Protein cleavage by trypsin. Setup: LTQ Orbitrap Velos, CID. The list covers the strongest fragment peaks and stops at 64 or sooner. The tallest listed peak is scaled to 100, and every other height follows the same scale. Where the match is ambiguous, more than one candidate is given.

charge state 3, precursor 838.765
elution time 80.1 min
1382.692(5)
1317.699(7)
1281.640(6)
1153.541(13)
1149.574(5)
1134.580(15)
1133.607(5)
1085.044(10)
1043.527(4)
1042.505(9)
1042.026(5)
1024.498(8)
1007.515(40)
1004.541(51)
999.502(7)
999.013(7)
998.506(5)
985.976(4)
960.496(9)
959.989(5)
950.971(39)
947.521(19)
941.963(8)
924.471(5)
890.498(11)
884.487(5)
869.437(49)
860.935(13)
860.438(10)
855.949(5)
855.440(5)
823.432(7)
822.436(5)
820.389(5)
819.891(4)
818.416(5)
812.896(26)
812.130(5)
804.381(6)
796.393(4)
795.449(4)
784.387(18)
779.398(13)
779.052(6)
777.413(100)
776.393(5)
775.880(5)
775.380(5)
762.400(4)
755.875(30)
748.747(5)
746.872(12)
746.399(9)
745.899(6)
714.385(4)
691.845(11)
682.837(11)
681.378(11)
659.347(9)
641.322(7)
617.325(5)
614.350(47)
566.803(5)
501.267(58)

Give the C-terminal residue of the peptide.
Lysine, K.

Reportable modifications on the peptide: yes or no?
No modification to report.

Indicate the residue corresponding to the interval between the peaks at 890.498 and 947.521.
Measured gap 57.023 versus residue mass 57.021: a match to glycine (G).

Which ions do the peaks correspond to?
501.27 [y5], 614.35 [y6], 777.41 [y7], 890.50 [y8], 947.52 [y9], 1004.54 [y10], 566.80 [y11(2+)], 617.33 [y12(2+)], 681.38 [y13(2+)], 745.90 [y14(2+)], 924.47 [y17(2+)], 959.99 [y18(2+)], 1085.04 [y20(2+)], 1134.58 [y21(2+)], 796.39 [b7], 1024.50 [b9], 1153.54 [b10], 1281.64 [b11], 641.32 [b11(2+)], 1382.69 [b12], 691.85 [b12(2+)], 755.88 [b13(2+)], 784.39 [b14(2+)], 812.90 [b15(2+)], 869.44 [b16(2+)], 950.97 [b17(2+)], 1007.52 [b18(2+)], 682.84 [b12-18(2+)], 746.87 [b13-18(2+)], 775.38 [b14-18(2+)], 804.38 [b15-17(2+)], 860.44 [b16-18(2+)], 941.96 [b17-18(2+)], 998.51 [b18-18(2+)], 746.40 [y14(2+) M+1], 775.88 [b14-18(2+) M+1], 860.94 [b16-18(2+) M+1], 960.50 [y18(2+) M+1], 999.01 [b18-18(2+) M+1]

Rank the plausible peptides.
VFVSYAEEVEKTQGGLYIPDAAK
Match probability: 99%

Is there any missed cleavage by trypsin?
Missed cleavages: 1; C-terminal to K11.

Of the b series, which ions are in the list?
b7, b9, b10, b11, b12, b13, b14, b15, b16, b17 and b18.

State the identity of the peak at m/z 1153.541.
The ion b10 accounts for m/z 1153.541: the first 10 residues (VFVSYAEEVE), charge 1+.

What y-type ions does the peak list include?
y5, y6, y7, y8, y9, y10, y11, y12, y13, y14, y17, y18, y20 and y21.